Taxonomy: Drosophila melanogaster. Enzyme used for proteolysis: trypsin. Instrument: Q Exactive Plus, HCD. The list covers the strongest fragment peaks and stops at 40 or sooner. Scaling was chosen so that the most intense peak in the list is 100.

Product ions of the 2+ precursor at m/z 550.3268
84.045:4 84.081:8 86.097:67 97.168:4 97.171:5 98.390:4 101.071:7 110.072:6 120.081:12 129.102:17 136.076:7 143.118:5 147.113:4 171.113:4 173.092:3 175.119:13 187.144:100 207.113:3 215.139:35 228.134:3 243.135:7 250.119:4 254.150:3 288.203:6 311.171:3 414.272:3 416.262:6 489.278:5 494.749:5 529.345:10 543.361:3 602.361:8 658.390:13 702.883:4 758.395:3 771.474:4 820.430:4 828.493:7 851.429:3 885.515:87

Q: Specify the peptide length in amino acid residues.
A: The peptide is 10 residues long.

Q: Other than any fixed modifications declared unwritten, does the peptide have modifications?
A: No, there is none to report.

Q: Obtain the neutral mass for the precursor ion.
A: Using (m/z − 1.00728) × 2, the mass is 1098.639 Da.

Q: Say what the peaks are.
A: 84.045 -> immonium E-H2O; 86.097 -> immonium L/I; 101.071 -> immonium Q; 143.118 -> internal-LG-CO; 171.113 -> internal-LG; 175.119 -> y1; 187.144 -> a2; 215.139 -> b2; 228.134 -> internal-LGG; 243.135 -> internal-LE; 254.150 -> b3-H2O; 288.203 -> y2; 311.171 -> b4-H2O; 416.262 -> y3; 529.345 -> y4; 658.390 -> y5; 771.474 -> y6; 828.493 -> y7; 885.515 -> y8

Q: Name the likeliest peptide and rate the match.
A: TLGGLEIQLR
ID confidence: 99%